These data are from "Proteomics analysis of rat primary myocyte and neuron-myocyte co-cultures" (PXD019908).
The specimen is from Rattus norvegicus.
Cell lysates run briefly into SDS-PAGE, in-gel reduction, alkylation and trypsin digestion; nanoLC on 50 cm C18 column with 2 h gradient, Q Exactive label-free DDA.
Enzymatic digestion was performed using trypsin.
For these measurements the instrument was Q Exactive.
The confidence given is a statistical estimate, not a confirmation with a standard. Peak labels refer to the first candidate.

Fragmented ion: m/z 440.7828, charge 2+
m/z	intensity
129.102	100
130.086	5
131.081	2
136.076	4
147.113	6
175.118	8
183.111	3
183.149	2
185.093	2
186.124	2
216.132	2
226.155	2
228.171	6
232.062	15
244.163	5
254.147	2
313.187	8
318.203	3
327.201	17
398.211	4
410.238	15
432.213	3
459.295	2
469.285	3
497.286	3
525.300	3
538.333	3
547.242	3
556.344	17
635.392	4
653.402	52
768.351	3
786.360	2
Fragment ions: 147.113 = y1+, 244.163 = y2+, 459.295 = y4+, 556.344 = y5+, 653.402 = y6+, 327.201 = y6++, 228.171 = b2+, 129.102 = y1-H2O+, 130.086 = y1-NH3+, 226.155 = y2-H2O+, 538.333 = y5-H2O+, 635.392 = y6-H2O+, 318.203 = y6-H2O++, 313.187 = internal-PSK, 410.238 = internal-KPPS
What it could be:
* VKPPSKPK [very strong, 99%]
Intensity explained: 79%; Protein: Procollagen C-endopeptidase enhancer 1 (Pcolce, O08628); Position in protein: 307-314; Protein's organism: Rattus norvegicus; Order not shown by the fragments: V1-K2, S5-K6